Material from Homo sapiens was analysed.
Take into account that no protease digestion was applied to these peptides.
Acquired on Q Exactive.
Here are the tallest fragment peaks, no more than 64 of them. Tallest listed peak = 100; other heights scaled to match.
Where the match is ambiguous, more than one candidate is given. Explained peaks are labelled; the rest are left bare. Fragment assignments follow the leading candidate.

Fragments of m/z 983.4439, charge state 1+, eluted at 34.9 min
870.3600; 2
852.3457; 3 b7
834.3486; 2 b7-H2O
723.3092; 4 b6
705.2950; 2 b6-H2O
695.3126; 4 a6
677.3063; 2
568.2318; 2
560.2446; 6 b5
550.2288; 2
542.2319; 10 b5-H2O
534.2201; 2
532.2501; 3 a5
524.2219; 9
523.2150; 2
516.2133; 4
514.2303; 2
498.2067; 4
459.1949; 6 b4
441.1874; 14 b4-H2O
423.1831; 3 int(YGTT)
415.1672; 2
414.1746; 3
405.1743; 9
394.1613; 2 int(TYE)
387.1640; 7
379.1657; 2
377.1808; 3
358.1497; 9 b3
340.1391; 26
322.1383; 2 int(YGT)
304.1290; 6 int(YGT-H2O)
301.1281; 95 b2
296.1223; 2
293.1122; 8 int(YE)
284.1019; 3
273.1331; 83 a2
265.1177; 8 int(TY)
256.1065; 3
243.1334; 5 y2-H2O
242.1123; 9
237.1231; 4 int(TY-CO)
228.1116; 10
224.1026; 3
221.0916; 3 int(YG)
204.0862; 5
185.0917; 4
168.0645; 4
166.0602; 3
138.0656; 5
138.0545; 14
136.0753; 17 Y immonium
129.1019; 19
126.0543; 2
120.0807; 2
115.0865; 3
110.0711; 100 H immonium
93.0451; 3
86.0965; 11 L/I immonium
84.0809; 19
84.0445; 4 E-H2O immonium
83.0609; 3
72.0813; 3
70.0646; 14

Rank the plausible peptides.
HYGTTYEI
How sure: very strong

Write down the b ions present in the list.
b2, b3, b4, b5, b6 and b7.

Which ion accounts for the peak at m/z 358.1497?
The annotation at m/z 358.1497 is b3, which stands for the first 3 residues (HYG), charge 1+.

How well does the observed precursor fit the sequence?
The calculated m/z equals 983.4469; accordingly, the error equals -3.0 ppm.

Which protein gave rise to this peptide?
DDB1- and CUL4-associated factor 6 (DCAF6, Q58WW2), residues 140 to 147.